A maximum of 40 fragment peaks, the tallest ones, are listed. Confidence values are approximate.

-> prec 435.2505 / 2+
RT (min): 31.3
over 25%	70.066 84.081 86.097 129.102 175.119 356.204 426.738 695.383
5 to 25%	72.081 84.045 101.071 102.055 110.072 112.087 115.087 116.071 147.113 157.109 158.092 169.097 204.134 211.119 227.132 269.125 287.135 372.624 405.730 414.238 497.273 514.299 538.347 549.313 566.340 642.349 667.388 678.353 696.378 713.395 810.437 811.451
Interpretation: RAQPLER, firm, 99%
Theoretical neutral mass: 868.4879 Da
Precursor error: -1.7 ppm
Share of listed intensity explained: 74%
Cleavages seen: 5 of 6
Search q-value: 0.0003
Order not fixed by the main ion series: A2-Q3
Peak assignments: imm P (70.07) | imm E-H2O (84.05) | imm L/I (86.10) | imm Q (101.07) | imm E (102.06) | imm R-NH3 (112.09) | y1-H2O+ (157.11) | y1-NH3+ (158.09) | y1+ (175.12) | b2-NH3+ (211.12) | b4++ (227.13) | y2-NH3+ (287.14) | b3+ (356.20) | parent-NH3++ (426.74) | y4-NH3+ (497.27) | y4+ (514.30) | a5+ (538.35) | b5-NH3+ (549.31) | b5+ (566.34) | a6+ (667.39) | b6-NH3+ (678.35) | b6+ (695.38) | y6+ (713.40)

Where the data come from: The protease here was trypsin. Instrument: Orbitrap Fusion (fragmentation by HCD).